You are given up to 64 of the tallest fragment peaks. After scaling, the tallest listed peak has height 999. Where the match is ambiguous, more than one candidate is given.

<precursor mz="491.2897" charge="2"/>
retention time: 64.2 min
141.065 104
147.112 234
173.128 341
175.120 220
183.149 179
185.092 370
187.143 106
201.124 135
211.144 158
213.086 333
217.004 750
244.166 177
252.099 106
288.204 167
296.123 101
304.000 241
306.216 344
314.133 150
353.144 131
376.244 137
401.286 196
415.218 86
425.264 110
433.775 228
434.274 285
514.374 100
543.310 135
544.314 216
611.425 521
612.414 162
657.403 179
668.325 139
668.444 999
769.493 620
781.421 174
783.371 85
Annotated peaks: 175.120 y1 +R; 288.204 y2 +L; 401.286 y3 +L; 514.374 y4 +L; 611.425 y5 +P; 306.216 y5^2; 668.444 y6 +G; 769.493 y7 +T; 433.775 y8^2 +P; 213.086 b2 +DP; 314.133 b3 +T; 376.244 y7-H2O^2; 425.264 y8-NH3^2; 296.123 b3-H2O; 353.144 b4-H2O; 185.092 a2; 183.149 internal-PL-CO; 211.144 internal-PL
Peptide: DPTGPLLLR 0.99
Mods: none
Elemental formula: C44H76N12O13
Source protein: alpha-mannosidase (MAN2C1, F1MWT0)
Protein's organism: Bos taurus
Neutral mass: 980.565 Da

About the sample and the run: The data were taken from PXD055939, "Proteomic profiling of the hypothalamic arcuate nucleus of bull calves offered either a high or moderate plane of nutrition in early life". The sample originates from Bos taurus. The digestion used trypsin. Fragment spectra were generated by HCD and measured on Q Exactive HF.